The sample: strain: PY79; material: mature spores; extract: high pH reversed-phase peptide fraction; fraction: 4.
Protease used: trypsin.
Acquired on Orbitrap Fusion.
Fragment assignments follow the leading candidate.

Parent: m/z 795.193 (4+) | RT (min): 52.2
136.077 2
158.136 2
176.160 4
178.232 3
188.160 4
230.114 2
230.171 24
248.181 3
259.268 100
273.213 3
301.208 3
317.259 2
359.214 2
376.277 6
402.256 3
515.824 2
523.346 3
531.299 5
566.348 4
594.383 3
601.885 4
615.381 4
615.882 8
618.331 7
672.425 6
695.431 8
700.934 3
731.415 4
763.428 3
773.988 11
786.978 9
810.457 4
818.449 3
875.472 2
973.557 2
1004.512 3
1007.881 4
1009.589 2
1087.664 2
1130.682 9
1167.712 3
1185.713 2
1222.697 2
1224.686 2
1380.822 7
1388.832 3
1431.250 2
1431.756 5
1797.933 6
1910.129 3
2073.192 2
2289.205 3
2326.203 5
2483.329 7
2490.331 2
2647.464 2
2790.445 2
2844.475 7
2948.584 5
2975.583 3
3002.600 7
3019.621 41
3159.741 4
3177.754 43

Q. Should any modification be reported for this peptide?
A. Yes, it is modified: a TMT 6/10/11-plex tag on the N-terminus, a TMT 6/10/11-plex tag on K12, a TMT 6/10/11-plex tag on K16 and a TMT 6/10/11-plex tag on K21.

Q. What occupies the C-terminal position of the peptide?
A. Residue: lysine (K).

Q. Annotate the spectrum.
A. 376.277 [y1]; 523.346 [y2]; 594.383 [y3]; 695.431 [y4]; 810.457 [y5]; 1167.712 [y6]; 1380.822 [y8]; 1910.129 [y11]; 2073.192 [y12]; 2647.464 [y18]; 301.208 [b1]; 402.256 [b2]; 531.299 [b3]; 618.331 [b4]; 731.415 [b5]; 818.449 [b6]; 875.472 [b7]; 1004.512 [b8]; 1797.933 [b13]; 2483.329 [b17]; 273.213 [a1]; 3177.754 [prec]; 136.077 [Imm-Y]; 230.171 [cleaved tag]

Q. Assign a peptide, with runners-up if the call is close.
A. (tmt)-ATESISGETYGK(tmt)DNVK(tmt)DTAFK(tmt) (very strong, 99%)